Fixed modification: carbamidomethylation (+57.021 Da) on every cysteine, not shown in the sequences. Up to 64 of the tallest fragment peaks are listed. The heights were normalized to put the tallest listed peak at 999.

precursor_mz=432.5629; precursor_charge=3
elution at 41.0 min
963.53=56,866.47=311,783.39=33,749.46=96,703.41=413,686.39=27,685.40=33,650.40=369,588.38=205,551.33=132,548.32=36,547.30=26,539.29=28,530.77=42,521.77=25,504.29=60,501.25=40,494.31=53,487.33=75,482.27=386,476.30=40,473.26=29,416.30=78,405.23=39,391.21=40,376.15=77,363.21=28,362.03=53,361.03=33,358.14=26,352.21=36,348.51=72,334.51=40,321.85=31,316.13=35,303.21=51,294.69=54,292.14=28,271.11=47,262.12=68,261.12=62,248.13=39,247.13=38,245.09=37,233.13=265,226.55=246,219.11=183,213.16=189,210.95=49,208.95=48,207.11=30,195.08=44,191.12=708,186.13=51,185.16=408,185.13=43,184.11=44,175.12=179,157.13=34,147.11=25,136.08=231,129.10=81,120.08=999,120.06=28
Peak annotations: 175.12 -> y1 +R, 303.21 -> y2 +K, 416.30 -> y3 +I, 487.33 -> y4 +A, 588.38 -> y5 +T, 294.69 -> y5^2, 703.41 -> y6 +D, 352.21 -> y6^2, 866.47 -> y7 +Y, 963.53 -> y8 +P, 482.27 -> y8^2, 321.85 -> y8^3, 539.29 -> y9^2 +N, 219.11 -> b2 +AF, 685.40 -> y6-H2O, 686.39 -> y6-NH3, 473.26 -> y8-H2O^2, 530.77 -> y9-NH3^2, 316.13 -> b3-NH3, 191.12 -> a2, 157.13 -> internal AI-CO, 185.13 -> internal AI, 233.13 -> internal PY-CO, 261.12 -> internal PY, 262.12 -> internal FN, 376.15 -> internal PYD, 120.08 -> F immonium, 136.08 -> Y immonium
Possible identities:
#1 AFNPYDTAIKR (very high, 99%)
Calculated monoisotopic mass: 1294.6670 Da
Share of listed intensity explained: 64%
Cleavages seen: 9 of 10
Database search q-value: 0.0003
Protein: Amidohydrolase (CBS1_09760, A0ABX5QU55)
Taxon: Fervidobacterium changbaicum
Termini: one end was not made by the enzyme

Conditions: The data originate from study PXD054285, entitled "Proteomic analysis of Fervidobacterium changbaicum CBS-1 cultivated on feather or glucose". Species of origin: Fervidobacterium changbaicum. Protease: trypsin. Analysis was carried out on Orbitrap Exploris 480.